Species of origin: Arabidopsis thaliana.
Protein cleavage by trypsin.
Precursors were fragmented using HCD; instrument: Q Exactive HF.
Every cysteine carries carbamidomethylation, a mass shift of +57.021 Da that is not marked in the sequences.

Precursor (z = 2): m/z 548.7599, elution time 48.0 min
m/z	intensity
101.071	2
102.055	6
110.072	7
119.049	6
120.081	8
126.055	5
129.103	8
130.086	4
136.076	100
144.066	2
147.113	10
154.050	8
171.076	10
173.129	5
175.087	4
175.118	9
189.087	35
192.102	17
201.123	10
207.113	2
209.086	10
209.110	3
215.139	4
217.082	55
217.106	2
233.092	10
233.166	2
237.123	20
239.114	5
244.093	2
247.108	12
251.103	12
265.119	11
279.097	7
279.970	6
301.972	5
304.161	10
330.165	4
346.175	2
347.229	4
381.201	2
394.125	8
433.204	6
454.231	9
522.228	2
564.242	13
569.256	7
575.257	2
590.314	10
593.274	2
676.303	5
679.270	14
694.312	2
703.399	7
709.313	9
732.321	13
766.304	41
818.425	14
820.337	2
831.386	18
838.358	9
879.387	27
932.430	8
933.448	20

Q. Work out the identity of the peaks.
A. 147.113 (y1), 347.229 (y3), 590.314 (y5), 703.399 (y6), 818.425 (y7), 933.448 (y8), 279.097 (b2), 394.125 (b3), 129.103 (y1-H2O), 130.086 (y1-NH3), 251.103 (a2), 102.055 (immonium E), 136.076 (immonium Y)

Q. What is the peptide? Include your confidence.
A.
* YDDINESLK [99%]
Probable co-eluting peptide: SELSDMEER (2+, m/z 548.23): 175.118 (y1), 217.082 (b2), 304.161 (y2), 330.165 (b3), 433.204 (y3), 564.242 (y4), 679.270 (y5), 766.304 (y6), 879.387 (y7)